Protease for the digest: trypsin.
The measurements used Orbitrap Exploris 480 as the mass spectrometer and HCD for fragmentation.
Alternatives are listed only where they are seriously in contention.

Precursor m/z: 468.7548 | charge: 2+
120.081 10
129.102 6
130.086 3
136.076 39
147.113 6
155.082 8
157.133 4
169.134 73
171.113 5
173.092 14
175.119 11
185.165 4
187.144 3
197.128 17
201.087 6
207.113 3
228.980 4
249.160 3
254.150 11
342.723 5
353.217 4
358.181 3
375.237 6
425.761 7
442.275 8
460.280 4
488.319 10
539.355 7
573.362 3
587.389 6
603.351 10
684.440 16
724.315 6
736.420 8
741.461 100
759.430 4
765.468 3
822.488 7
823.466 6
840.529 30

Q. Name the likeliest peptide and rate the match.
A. AEYLEALK
Estimated confidence: 99%

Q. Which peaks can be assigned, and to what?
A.
| m/z | ion |
|---|---|
| 129.102 | y1-H2O |
| 130.086 | y1-NH3 |
| 136.076 | immonium Y |
| 147.113 | y1 |
| 173.092 | a2 |
| 201.087 | b2 |
| 460.280 | y4 |
| 573.362 | y5 |
| 736.420 | y6 |

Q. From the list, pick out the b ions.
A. b2.

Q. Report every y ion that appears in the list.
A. y1, y4, y5 and y6.

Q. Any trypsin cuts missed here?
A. Zero.